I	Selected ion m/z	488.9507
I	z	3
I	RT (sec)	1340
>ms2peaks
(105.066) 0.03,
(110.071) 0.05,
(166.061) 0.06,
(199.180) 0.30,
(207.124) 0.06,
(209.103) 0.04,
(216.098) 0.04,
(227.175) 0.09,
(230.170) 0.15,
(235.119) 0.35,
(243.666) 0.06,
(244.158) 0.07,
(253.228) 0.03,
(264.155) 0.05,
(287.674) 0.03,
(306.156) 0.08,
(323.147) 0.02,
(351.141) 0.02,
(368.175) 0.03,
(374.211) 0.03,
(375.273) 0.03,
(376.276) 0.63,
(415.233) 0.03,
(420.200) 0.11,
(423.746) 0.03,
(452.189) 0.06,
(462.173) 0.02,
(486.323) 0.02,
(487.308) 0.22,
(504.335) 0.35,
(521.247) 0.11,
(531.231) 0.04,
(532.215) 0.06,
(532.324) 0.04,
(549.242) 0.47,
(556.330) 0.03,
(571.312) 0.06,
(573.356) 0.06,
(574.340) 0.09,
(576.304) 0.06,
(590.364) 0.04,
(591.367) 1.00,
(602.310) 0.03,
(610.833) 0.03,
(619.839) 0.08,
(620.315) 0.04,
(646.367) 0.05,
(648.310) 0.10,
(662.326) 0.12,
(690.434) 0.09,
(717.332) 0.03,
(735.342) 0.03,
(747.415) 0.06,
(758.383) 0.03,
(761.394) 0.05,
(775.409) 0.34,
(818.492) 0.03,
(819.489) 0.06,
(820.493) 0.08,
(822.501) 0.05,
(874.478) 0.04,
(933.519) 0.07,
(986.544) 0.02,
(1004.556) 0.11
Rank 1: LLPHANEVSQK(+229.16)
Conf.: near certain, 99%
Modified residues: a TMT 6/10/11-plex tag on K11 | Formula: C62[13C]4H110N17[15N]O19 | Theoretical neutral mass: 1463.8299 Da | Mass error: +0.2 ppm | Matched intensity: 81% | Cleavages seen: 9 of 10 | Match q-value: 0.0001
Fragment annotation:
- y1+, 376.276
- y2+, 504.335
- y3+, 591.367
- y4+, 690.434
- y6+, 933.519
- y7+, 1004.556
- y8++, 571.312
- y9++, 619.839
- b2+, 227.175
- b5+, 532.324
- b6+, 646.367
- b7+, 775.409
- b8+, 874.478
- y2-H2O+, 486.323
- y2-NH3+, 487.308
- y2-NH3++, 244.158
- y3-H2O+, 573.356
- y3-NH3+, 574.340
- y3-NH3++, 287.674
- y7-H2O+, 986.544
- y9-H2O++, 610.833
- b7-NH3+, 758.383
- a2+, 199.180
- a7+, 747.415
- internal-PH-CO, 207.124
- internal-HA, 209.103
- internal-SQ, 216.098
- internal-PH, 235.119
- internal-PHA, 306.156
- internal-HAN, 323.147
- internal-PHAN, 420.200
- internal-HANE, 452.189
- internal-PHANE, 549.242
- internal-PHANEV, 648.310
- immonium H, 110.071
- cleaved tag, 230.170

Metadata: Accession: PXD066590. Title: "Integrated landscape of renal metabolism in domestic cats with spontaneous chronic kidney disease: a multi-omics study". Sample species: Felis catus. Recorded for this sample: material: kidney medulla. The digesting enzyme was trypsin. Which instrument? Orbitrap Fusion Lumos.